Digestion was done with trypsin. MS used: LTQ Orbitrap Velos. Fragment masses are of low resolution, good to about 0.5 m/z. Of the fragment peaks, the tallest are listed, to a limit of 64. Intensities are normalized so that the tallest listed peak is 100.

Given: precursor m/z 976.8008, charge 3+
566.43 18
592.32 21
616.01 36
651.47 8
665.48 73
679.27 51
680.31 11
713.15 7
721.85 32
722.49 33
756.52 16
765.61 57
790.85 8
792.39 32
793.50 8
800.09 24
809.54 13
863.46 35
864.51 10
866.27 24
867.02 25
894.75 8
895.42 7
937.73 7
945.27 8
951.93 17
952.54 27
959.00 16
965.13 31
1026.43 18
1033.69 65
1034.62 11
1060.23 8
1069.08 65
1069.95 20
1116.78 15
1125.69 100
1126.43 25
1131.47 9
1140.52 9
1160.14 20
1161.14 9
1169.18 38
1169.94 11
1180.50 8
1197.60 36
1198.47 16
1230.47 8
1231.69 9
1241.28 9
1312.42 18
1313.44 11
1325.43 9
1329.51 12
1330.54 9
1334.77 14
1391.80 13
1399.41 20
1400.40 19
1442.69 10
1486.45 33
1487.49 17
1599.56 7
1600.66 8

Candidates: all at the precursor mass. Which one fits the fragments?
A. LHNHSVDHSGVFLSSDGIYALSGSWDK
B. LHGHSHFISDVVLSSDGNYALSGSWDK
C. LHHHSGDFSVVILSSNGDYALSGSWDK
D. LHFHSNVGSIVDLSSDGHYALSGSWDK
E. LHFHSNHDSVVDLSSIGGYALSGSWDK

B.

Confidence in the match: 99%
Interpreted peaks:
- 566.43: b10²⁺
- 592.32: y5
- 616.01: b11²⁺
- 665.48: b12²⁺
- 679.27: y6
- 680.31: y6 M+1
- 721.85: b13²⁺
- 756.52: b14-H2O²⁺
- 765.61: b14²⁺
- 792.39: y7
- 793.50: y7 M+1
- 863.46: y8
- 864.51: y8 M+1
- 895.42: b17²⁺
- 951.93: b18²⁺
- 1026.43: y9
- 1033.69: b19²⁺
- 1060.23: b20-H2O²⁺
- 1069.08: b20²⁺
- 1116.78: b21-H2O²⁺
- 1125.69: b21²⁺
- 1131.47: b10
- 1140.52: y10
- 1160.14: b22-H2O²⁺
- 1169.18: b22²⁺
- 1180.50: y11-NH3
- 1197.60: y11
- 1198.47: y11 M+1
- 1230.47: b11
- 1241.28: b24²⁺
- 1391.80: b26²⁺
- 1442.69: b13
- 1599.56: y15
- 1600.66: y15 M+1